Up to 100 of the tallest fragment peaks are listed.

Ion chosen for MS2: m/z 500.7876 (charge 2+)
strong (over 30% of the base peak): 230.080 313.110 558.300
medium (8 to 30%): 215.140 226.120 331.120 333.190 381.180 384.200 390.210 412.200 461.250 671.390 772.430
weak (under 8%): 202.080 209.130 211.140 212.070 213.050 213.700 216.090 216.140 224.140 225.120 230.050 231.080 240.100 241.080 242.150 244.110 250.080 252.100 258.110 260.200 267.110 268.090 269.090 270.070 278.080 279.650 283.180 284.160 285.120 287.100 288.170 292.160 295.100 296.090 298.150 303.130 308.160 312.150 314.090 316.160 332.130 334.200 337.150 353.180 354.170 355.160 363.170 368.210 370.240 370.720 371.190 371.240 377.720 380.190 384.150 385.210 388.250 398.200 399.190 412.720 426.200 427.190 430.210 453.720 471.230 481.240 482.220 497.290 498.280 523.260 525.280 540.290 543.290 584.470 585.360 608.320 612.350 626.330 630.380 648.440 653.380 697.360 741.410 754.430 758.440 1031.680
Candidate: ELQEIQLK
Chance of being right: 15%
Other contenders: EIQEIQLK - 15%
Precursor neutral mass: 999.561 Da
Fragment ions (top candidate): 215.14: a2; 353.18: b3-18; 630.38: y5; 225.12: b2-18; 741.41: y6-17; 260.20: y2; 388.25: y3; 371.19: b3; 370.72: y6-18^2+; 758.44: y6; 482.22: b4-18; 354.17: b3-17

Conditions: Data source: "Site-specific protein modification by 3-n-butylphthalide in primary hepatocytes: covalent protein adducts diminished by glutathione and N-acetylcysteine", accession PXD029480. Organism: Rattus norvegicus. Peptides were produced with trypsin as the protease. Recorded on Q Exactive HF-X.